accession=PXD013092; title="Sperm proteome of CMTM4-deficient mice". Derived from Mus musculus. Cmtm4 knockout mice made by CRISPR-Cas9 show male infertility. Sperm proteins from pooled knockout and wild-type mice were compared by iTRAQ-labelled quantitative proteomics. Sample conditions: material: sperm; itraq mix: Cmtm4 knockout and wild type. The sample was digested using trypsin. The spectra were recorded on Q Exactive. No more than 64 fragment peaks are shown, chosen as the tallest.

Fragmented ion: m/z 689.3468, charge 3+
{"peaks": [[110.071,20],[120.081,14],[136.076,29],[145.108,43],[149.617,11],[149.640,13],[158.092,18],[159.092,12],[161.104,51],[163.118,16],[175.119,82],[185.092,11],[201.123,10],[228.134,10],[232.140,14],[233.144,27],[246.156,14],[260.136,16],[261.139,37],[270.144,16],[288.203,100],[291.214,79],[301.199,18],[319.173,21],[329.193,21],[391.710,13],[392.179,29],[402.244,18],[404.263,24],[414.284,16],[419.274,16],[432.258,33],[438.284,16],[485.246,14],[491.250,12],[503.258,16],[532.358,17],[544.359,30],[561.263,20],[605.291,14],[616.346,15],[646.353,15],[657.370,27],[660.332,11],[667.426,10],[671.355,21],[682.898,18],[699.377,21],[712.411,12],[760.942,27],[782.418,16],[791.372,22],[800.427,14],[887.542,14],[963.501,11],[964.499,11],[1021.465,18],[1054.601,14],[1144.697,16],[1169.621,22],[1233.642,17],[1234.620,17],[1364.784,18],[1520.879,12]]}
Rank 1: [iTRAQ4plex]-EQTLTTVQTEMVEQER [probable, 90%]
Chemical formula: C82[13C]3H144N23[15N]O33S
Precursor mass error: +3.2 ppm
Explained intensity: 22%
Taxon: Mus musculus
Order taken from the database: E1-T3, T5-Q8, T9-E10, E13-E15
Peak annotations: 145.108 = tag ion; 158.092 = y1-NH3; 175.119 = y1; 246.156 = a1; 485.246 = b3-H2O; 503.258 = b3; 561.263 = y4; 616.346 = b4; 660.332 = y5; 699.377 = b5-H2O; 791.372 = y6; 800.427 = b6-H2O; 1021.465 = y8